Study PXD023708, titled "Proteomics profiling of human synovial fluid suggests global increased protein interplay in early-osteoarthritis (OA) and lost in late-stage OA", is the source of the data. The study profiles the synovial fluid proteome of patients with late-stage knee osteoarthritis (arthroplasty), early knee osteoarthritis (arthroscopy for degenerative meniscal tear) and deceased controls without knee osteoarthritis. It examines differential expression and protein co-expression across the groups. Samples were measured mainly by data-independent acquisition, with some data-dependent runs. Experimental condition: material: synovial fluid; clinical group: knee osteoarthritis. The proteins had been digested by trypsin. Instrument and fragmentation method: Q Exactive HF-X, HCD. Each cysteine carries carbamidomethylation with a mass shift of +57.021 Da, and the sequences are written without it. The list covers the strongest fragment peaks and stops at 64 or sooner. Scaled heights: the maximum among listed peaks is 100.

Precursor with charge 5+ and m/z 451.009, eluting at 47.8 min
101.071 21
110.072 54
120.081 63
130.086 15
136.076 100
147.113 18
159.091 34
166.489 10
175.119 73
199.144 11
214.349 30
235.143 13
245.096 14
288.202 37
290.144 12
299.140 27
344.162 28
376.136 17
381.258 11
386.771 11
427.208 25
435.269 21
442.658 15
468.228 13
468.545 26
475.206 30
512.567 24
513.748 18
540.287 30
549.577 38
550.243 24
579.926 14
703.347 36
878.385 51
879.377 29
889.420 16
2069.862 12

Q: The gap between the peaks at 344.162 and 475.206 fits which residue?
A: gap=131.044; residue=methionine (M); residue mass=131.040

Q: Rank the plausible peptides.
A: VPM[Oxidation]MLQDQEHHWYLHDR (0.85); VPMM[Oxidation]LQDQEHHWYLHDR (0.15)
Positional isomers that this scan does not fully resolve.

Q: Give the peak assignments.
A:
mz,ion
175.119,y1+
290.144,y2+
427.208,y3+
540.287,y4+
703.347,y5+
889.420,y6+
513.748,y7++
512.567,y11+++
344.162,b3+
475.206,b4+
245.096,internal-PM[Oxidation]
376.136,internal-PM[Oxidation]M
101.071,Q immonium
110.072,H immonium
136.076,Y immonium
159.091,W immonium

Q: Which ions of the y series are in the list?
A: y1, y2, y3, y4, y5, y6, y7 and y11.